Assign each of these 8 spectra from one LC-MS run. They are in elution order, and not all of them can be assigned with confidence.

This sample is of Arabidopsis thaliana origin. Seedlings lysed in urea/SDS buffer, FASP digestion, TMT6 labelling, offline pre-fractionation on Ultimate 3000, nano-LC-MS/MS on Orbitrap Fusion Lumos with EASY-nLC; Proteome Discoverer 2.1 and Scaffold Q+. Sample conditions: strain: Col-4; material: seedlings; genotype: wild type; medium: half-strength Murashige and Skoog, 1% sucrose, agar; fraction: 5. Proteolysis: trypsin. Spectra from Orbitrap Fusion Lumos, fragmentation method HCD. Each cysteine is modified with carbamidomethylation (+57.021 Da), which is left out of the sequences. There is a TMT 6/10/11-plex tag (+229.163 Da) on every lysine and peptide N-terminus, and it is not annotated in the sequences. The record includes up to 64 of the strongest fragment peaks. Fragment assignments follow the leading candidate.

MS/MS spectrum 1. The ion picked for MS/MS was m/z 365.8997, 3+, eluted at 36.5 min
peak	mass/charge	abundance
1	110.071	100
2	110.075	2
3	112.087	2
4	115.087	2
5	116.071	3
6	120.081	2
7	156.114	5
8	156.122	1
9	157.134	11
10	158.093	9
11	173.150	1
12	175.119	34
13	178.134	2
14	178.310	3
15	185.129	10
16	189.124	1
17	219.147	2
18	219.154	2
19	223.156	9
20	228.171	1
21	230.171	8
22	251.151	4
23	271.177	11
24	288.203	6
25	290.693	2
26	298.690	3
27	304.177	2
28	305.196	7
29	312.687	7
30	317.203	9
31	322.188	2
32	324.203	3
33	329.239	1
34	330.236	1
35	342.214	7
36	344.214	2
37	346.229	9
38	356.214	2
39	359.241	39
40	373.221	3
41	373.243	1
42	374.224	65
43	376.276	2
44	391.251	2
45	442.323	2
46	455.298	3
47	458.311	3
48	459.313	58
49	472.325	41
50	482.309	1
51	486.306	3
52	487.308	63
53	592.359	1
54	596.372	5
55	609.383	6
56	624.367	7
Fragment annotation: 175.12 y1+ | 288.20 y2+ | 359.24 y3+ | 472.33 y4+ | 609.38 y5+ | 305.20 y5++ | 317.20 b1+ | 374.22 b2+ | 487.31 b3+ | 624.37 b4+ | 312.69 b4++ | 158.09 y1-NH3+ | 271.18 y2-NH3+ | 342.21 y3-NH3+ | 455.30 y4-NH3+ | 592.36 y5-NH3+ | 356.21 b2-H2O+ | 346.23 a2+ | 459.31 a3+ | 596.37 a4+ | 157.13 int. IA-CO | 185.13 int. IA | 223.16 int. IH-CO | 251.15 int. IH | 322.19 int. HIA | 110.07 imm(H) | 112.09 imm(R-NH3) | 230.17 tag ion
Call: SGIHIALR, probability 0.99
Calculated monoisotopic mass: 1094.6763 Da
Order not fixed by the main ion series: none

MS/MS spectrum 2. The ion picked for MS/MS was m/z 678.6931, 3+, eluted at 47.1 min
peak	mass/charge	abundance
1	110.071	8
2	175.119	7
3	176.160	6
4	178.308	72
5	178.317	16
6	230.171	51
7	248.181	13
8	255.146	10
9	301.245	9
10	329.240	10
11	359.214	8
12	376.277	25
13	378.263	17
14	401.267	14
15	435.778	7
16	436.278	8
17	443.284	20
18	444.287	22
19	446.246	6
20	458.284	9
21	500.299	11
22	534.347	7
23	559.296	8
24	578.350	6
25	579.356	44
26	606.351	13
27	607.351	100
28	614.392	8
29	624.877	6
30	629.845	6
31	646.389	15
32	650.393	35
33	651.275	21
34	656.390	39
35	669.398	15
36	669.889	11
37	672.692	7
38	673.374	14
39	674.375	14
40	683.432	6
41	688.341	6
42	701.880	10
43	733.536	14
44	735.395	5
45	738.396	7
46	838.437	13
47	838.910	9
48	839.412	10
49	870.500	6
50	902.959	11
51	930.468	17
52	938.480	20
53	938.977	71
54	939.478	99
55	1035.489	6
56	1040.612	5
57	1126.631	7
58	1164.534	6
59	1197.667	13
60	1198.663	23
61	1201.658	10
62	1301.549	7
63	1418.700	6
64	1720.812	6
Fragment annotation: 376.28 y1+ | 733.54 y2+ | 435.78 y3++ | 500.30 y4++ | 738.40 y8++ | 838.44 y10++ | 359.21 b1+ | 559.30 b3+ | 688.34 b4+ | 1035.49 b7+ | 1164.53 b8+ | 1301.55 b9+ | 672.69 p-H2O+++ | 230.17 tag ion | 436.28 y3++ M+1
Call: EAEEFAEEDKK with a sodium ion in place of a proton (+21.982 Da); the site is not settled, probability 0.40; or something else, probability 0.60

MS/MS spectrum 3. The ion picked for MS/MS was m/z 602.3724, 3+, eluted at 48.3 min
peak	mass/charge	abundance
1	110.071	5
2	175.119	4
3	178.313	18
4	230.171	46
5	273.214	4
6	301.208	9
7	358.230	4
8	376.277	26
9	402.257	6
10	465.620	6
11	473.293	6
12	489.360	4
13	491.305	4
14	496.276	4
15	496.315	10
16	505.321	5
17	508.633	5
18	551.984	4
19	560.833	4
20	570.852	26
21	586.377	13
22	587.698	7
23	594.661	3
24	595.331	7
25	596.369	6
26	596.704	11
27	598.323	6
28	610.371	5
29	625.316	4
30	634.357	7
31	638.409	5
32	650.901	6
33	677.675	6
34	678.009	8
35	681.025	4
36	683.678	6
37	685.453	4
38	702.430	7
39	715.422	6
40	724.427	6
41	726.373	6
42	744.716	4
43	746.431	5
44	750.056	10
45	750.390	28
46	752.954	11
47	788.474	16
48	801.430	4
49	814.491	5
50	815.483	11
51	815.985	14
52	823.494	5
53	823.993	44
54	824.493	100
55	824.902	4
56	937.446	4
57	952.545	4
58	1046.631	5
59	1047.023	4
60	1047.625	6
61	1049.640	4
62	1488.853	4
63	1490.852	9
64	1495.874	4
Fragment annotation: 376.28 y1+ | 505.32 y2+ | 634.36 y3+ | 496.32 y4++ | 560.83 y5++ | 610.37 y6++ | 702.43 y8++ | 752.95 y9++ | 301.21 b1+ | 402.26 b2+ | 473.29 b3+ | 586.38 b4+ | 685.45 b5+ | 814.49 b6+ | 650.90 b8++ | 715.42 b9++ | 273.21 a1+ | 596.37 p-H2O+++ | 596.70 p-NH3+++ | 230.17 tag ion
Call: ATALVEKEEK, probability 0.99
Calculated monoisotopic mass: 1804.0914 Da
Order not fixed by the main ion series: none

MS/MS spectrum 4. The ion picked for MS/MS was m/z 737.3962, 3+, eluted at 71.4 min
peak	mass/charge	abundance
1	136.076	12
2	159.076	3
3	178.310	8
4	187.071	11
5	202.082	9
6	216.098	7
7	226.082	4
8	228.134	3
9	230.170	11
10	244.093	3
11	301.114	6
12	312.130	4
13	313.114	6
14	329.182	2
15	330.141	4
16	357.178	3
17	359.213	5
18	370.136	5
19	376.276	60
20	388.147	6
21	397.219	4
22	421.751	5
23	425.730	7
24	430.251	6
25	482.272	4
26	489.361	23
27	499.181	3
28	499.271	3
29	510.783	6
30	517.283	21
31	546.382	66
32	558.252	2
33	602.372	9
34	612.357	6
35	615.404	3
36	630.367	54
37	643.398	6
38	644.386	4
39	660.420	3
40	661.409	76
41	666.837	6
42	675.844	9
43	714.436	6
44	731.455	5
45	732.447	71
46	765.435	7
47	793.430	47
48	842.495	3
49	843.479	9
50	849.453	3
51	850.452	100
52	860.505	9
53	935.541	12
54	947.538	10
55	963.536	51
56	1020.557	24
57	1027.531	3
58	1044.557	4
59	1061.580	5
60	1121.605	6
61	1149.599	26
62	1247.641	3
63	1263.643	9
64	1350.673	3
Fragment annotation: 376.28 y1+ | 489.36 y2+ | 546.38 y3+ | 661.41 y4+ | 732.45 y5+ | 860.51 y6+ | 947.54 y7+ | 1061.58 y8+ | 1247.64 y10+ | 359.21 b1+ | 430.25 b2+ | 517.28 b3+ | 630.37 b4+ | 793.43 b5+ | 850.45 b6+ | 963.54 b7+ | 1020.56 b8+ | 1149.60 b9+ | 1263.64 b10+ | 1350.67 b11+ | 643.40 y4-H2O+ | 644.39 y4-NH3+ | 843.48 y6-NH3+ | 1044.56 y8-NH3+ | 499.27 b3-H2O+ | 612.36 b4-H2O+ | 602.37 a4+ | 765.44 a5+ | 935.54 a7+ | 1121.61 a9+ | 159.08 int. AS | 187.07 int. GE | 202.08 int. NS | 216.10 int. SQ | 226.08 int. EN-H2O | 228.13 int. GLG | 244.09 int. EN | 301.11 int. GEN | 312.13 int. NSQ-H2O | 330.14 int. NSQ | 357.18 int. GLGE | 388.15 int. GENS | 136.08 imm(Y) | 230.17 tag ion
Call: EASLYGLGENSQAN[Deamidated]GIK, probability 0.99
Calculated monoisotopic mass: 2209.1632 Da
Order not fixed by the main ion series: none

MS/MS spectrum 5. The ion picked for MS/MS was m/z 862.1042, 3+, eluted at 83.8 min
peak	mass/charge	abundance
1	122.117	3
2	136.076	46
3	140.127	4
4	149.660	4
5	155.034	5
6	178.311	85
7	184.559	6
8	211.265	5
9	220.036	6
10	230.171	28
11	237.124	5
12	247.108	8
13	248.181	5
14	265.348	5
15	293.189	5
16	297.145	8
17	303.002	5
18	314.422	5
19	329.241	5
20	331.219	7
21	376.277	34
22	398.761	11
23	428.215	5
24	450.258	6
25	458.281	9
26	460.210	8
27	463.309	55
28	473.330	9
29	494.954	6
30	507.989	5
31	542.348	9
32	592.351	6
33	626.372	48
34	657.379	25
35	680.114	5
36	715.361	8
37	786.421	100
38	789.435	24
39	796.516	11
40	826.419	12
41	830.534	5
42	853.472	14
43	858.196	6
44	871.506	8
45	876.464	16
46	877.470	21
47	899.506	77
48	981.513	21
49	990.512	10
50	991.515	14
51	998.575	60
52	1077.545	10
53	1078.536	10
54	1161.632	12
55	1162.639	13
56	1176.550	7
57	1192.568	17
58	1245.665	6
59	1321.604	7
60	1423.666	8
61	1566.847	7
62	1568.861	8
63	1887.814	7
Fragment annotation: 376.28 y1+ | 463.31 y2+ | 626.37 y3+ | 789.44 y4+ | 876.46 y5+ | 990.51 y6+ | 1077.55 y7+ | 1192.57 y8+ | 1321.60 y9+ | 329.24 b1+ | 542.35 b3+ | 657.38 b4+ | 786.42 b5+ | 899.51 b6+ | 998.58 b7+ | 1161.63 b8+ | 1245.67 b9-NH3+ | 871.51 a6+ | 136.08 imm(Y) | 230.17 tag ion | 877.47 y5+ M+1 | 991.52 y6+ M+1 | 1162.64 b8+ M+1
Call: VNVDEIVYTEN[Deamidated]SNSYYSK as its M+1 isotope, probability 0.90
Calculated monoisotopic mass: 2582.2794 Da
Order not fixed by the main ion series: N2-V3

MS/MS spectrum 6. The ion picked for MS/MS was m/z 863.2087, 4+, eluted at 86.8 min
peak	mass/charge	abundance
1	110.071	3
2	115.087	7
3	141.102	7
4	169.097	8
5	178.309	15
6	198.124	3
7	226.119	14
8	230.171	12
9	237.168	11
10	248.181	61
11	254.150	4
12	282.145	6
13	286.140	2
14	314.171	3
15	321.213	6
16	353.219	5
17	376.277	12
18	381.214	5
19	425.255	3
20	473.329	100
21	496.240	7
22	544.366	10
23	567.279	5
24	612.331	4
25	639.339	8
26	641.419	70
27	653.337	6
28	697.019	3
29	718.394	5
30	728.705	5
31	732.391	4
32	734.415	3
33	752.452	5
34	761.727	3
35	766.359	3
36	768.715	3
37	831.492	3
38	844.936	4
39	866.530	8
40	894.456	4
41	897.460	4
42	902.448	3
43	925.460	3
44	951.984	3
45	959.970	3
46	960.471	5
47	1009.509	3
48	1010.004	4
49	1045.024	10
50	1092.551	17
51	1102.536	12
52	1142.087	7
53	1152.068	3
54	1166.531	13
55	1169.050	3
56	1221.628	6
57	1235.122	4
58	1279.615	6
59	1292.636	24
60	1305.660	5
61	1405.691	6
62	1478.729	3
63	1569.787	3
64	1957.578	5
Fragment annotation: 376.28 y1+ | 473.33 y2+ | 237.17 y2++ | 544.37 y3+ | 1235.12 y17++ | 230.17 tag ion
Call: NNPLVGRSPAPMMWKNYSCNEAPK as its M+1 isotope, probability 0.55; or something else, probability 0.45

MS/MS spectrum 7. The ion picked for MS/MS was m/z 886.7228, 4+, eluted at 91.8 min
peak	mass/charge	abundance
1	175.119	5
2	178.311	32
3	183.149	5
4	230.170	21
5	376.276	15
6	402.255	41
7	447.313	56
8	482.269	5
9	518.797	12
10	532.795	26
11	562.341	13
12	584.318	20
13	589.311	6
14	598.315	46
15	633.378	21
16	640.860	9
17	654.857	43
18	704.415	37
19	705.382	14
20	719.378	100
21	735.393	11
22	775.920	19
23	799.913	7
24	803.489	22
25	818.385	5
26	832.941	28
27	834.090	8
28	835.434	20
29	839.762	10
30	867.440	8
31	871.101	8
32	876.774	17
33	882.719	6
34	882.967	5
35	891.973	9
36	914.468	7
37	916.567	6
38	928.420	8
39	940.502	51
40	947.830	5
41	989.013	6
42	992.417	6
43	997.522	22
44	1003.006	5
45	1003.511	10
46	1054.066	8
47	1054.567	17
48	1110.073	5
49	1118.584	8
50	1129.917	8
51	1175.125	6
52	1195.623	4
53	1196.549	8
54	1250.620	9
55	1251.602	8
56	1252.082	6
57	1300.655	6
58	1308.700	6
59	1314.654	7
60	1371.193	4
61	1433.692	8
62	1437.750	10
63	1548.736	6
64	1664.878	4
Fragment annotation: 376.28 y1+ | 447.31 y2+ | 562.34 y3+ | 633.38 y4+ | 704.42 y5+ | 916.57 y7+ | 799.91 y13++ | 835.43 y14++ | 891.97 y15++ | 940.50 y16++ | 997.52 y17++ | 1054.07 y18++ | 1118.58 y19++ | 1175.13 y20++ | 402.26 b3++ | 482.27 b4++ | 532.80 b5++ | 1195.62 b6+ | 598.32 b6++ | 1308.70 b7+ | 654.86 b7++ | 1437.75 b8+ | 719.38 b8++ | 775.92 b9++ | 1664.88 b10+ | 832.94 b10++ | 1250.62 b18++ | 1314.65 b19++ | 1371.19 b20++ | 882.97 y15-H2O++ | 989.01 y17-NH3++ | 1110.07 y19-NH3++ | 589.31 b6-H2O++ | 230.17 tag ion | 1054.57 y18++ M+1
Call: KTDCTMLEINPLAETSTNQLVAADAK and a sodium ion in place of a proton (+21.982 Da), position not fixed by the fragments, probability 0.90

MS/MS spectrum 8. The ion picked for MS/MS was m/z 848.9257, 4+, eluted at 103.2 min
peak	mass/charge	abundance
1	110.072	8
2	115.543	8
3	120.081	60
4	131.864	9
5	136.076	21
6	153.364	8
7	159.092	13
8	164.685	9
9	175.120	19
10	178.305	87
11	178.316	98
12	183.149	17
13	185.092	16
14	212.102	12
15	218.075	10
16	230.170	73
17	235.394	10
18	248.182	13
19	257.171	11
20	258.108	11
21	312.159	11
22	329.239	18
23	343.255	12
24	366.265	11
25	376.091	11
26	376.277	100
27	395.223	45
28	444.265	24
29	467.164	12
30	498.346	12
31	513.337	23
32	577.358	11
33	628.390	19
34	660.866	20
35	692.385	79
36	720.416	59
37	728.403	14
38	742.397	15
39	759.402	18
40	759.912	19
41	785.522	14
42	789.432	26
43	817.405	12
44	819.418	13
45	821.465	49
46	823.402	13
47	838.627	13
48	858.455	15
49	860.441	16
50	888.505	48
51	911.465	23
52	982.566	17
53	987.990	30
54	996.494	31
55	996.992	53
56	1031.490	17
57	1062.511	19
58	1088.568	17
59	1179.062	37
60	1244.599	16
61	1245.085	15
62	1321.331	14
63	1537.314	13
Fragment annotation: 175.12 y1+ | 819.42 y7+ | 1031.49 y9+ | 759.40 y11++ | 860.44 y13++ | 996.49 y16++ | 577.36 b3+ | 692.39 b4+ | 789.43 b5+ | 888.51 b6+ | 987.99 y16-NH3++ | 1088.57 b8-H2O+ | 120.08 imm(F) | 230.17 tag ion | 996.99 y16++ M+1
Call: SLFDPVMSFM[Oxidation]GNTSDEKPDTLEDSVR as its M+1 isotope, probability 0.60; or SLFDPVM[Oxidation]SFMGNTSDEKPDTLEDSVR as its M+1 isotope, probability 0.30
Positional isomers that this scan does not fully resolve.